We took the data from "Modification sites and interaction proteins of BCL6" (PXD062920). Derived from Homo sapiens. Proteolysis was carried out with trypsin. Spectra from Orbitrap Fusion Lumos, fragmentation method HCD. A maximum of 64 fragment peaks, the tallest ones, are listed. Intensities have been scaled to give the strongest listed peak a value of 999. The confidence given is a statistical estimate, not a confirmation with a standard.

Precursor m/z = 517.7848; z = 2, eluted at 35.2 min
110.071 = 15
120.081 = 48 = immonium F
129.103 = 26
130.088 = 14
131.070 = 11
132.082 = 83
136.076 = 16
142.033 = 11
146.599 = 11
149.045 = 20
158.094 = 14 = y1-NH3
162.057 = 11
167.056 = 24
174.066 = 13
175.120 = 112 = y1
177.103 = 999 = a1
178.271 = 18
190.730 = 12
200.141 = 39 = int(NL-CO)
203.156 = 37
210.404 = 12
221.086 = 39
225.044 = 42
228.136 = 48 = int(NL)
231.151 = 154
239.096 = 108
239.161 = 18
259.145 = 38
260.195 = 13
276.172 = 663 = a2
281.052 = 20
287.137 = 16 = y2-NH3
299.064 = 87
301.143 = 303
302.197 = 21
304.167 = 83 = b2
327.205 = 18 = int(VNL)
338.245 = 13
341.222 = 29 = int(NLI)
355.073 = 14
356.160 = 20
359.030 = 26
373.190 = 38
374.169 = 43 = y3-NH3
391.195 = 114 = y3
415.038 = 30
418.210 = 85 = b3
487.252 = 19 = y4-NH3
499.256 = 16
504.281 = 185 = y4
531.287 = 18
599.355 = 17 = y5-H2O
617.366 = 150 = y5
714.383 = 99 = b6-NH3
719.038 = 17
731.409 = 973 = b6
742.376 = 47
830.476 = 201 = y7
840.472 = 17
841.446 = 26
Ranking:
1) (+57.02)-FVNLISER [0.90]
Precursor error: -0.6 ppm | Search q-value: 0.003 | From protein: Ribosomal biogenesis protein LAS1L (LAS1L, Q9Y4W2) | Residues: 122-129 | Protein's organism: Homo sapiens